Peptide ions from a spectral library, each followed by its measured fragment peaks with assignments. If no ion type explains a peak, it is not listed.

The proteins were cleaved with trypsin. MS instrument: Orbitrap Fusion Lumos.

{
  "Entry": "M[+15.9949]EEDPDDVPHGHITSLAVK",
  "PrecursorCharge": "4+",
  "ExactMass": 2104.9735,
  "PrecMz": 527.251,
  "mz": [110.071, 129.102, 130.086, 147.113, 207.124, 213.087, 235.119, 246.181, 249.091, 259.073, 277.084, 317.220, 328.113, 342.128, 373.207, 406.126, 429.198, 430.303, 443.140, 457.155, 517.333, 521.154, 618.380, 669.238, 731.469, 733.232, 784.263, 830.246, 848.261, 868.521, 925.546, 1062.605, 1141.646, 1159.656, 1258.724, 1311.519, 1373.751, 1375.517, 1488.781, 1585.829],
  "I": [4, 11, 10, 16, 3, 8, 15, 8, 8, 5, 12, 6, 21, 5, 3, 10, 8, 3, 4, 11, 13, 33, 23, 3, 7, 6, 16, 4, 15, 6, 31, 38, 33, 100, 7, 4, 14, 3, 17, 53],
  "annotation": ["imm(H)", "y1-H2O", "y1-NH3", "y1", "int. PH-CO", "b2-CH4SO", "int. PH", "y2", "a2", "b2-H2O", "b2", "y3", "int. DPD", "b3-CH4SO", "int. TSLA", "b3", "int. PHGH", "y4", "int. DPDD", "b4-CH4SO", "y5", "b4", "y6", "b6-CH4SO", "y7", "b6", "b7-CH4SO", "b7-H2O", "b7", "y8", "y9", "y10", "y11-H2O", "y11", "y12", "b12-CH4SO", "y13", "b12", "y14", "y15"]
}
Confidence in the match: confident

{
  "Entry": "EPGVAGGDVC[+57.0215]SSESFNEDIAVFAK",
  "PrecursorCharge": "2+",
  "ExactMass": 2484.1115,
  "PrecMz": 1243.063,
  "mz": [120.080, 129.102, 130.086, 147.112, 155.081, 199.108, 209.092, 218.149, 228.134, 230.077, 244.092, 248.069, 254.149, 284.124, 300.155, 301.113, 318.179, 325.185, 329.144, 359.119, 365.180, 365.220, 436.219, 454.230, 464.143, 464.285, 493.239, 535.322, 550.261, 648.406, 665.289, 763.432, 782.365, 942.398, 1006.516, 1153.582, 1240.632, 1369.676, 1456.695, 1457.710, 1543.738, 1703.744],
  "I": [12, 97, 9, 20, 8, 6, 27, 31, 9, 5, 10, 5, 14, 7, 5, 18, 14, 7, 5, 10, 100, 51, 76, 6, 5, 27, 15, 42, 7, 23, 26, 11, 13, 6, 21, 6, 15, 6, 5, 7, 8, 8],
  "annotation": ["imm(F)", "y1-H2O", "y1-NH3", "y1", "int. PG", "a2", "b2-H2O", "y2", "int. GVA", "int. GGD", "int. NE", "int. C[+57.0215]S", "int. PGV", "b3", "int. DIA", "int. AGGD", "int. AVF", "int. PGVA", "int. GGDV", "int. NED", "b4-H2O", "y3", "b5-H2O", "b5", "int. C[+57.0215]SSE", "y4", "b6-H2O", "y5", "b7-H2O", "y6", "b8-H2O", "y7", "b9", "b10", "y9", "y10", "y11", "y12", "y13", "y13 isotope", "y14", "y15"]
}
Confidence in the match: confident